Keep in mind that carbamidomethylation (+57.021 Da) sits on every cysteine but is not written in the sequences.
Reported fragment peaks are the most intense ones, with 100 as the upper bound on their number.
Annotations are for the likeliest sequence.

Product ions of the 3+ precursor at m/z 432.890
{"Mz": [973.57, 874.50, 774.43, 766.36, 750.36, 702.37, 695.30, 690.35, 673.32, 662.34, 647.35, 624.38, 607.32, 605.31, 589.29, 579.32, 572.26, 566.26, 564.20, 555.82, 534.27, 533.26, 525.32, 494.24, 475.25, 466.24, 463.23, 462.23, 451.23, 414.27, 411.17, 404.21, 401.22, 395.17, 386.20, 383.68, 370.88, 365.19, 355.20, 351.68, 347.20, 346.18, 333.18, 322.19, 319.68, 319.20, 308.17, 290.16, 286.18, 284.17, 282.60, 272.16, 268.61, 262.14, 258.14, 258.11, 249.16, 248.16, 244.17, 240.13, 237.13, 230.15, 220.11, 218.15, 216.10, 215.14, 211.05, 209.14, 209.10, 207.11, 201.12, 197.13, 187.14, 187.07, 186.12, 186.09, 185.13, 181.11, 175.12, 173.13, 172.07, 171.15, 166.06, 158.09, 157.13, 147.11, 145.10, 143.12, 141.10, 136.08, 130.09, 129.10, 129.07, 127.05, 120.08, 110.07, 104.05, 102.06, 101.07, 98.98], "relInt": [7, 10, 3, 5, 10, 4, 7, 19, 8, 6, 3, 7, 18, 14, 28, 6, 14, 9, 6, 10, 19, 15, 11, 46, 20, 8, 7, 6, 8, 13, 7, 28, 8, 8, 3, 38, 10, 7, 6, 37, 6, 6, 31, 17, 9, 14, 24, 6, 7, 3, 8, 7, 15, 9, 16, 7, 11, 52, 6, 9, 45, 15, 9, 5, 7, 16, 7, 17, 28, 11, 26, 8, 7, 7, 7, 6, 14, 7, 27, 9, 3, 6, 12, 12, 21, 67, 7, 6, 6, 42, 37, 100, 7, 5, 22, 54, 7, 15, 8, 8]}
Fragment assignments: 147.11: y1 +K, 333.18: y3 +GE, 404.21: y4 +A, 475.25: y5 +A, 589.29: y6 +N, 690.35: y7 +T, 237.13: b2 +VH, 308.17: b3 +A, 365.19: b4 +G, 494.24: b5 +E, 607.32: b6 +I, 129.10: y1-H2O, 130.09: y1-NH3, 258.14: y2-H2O, 386.20: y4-H2O, 572.26: y6-NH3, 673.32: y7-NH3, 290.16: b3-H2O, 209.14: a2, 466.24: a5, 579.32: a6, 258.11: int AGE, 395.17: int HAGE, 102.06: imm E, 110.07: imm H
Call: VHAGEITNAAGEK (99%)
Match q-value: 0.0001 | Precursor neutral mass: 1295.648 Da | Order not fixed by the main ion series: V1-H2, G11-E12

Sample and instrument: Digestion protease: trypsin. Data were collected on Q Exactive HF.